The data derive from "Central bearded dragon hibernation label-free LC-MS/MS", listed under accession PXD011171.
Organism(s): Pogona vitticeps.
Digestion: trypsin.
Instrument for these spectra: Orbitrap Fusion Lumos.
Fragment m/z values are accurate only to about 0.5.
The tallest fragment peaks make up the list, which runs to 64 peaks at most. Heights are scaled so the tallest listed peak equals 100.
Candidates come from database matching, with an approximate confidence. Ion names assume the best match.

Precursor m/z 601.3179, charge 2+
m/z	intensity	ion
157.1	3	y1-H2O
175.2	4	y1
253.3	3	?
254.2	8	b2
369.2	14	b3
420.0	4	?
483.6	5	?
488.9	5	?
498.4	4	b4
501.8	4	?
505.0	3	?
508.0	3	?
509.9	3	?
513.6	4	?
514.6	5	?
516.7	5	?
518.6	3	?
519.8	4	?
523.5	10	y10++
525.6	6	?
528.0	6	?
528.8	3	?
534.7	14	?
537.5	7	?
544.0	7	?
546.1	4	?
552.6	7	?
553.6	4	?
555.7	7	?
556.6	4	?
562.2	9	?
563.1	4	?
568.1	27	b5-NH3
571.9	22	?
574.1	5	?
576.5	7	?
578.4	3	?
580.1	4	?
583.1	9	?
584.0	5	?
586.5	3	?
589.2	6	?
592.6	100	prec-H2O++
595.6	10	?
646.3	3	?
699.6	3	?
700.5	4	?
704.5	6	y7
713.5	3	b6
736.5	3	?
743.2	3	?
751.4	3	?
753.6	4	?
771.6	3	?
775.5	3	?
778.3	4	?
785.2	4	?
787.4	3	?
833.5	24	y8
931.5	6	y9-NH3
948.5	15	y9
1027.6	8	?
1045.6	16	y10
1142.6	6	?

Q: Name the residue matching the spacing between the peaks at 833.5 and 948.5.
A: The difference is 115.0, which corresponds to aspartate (D), residue mass 115.0.

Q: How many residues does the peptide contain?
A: Peptide length = 11 residues.

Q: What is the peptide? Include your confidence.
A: RPDESKGVASR
Confidence in the match: 99%

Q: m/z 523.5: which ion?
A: m/z 523.5, ion y10++, the last 10 residues (PDESKGVASR), charge 2+.

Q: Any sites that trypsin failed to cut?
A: 1 left uncut: after K6.

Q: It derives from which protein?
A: Gephyrin isoform X1 (GPHN, A0ABM5F9V6), residues 408 to 418.

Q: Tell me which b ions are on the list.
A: b2, b3, b4 and b6.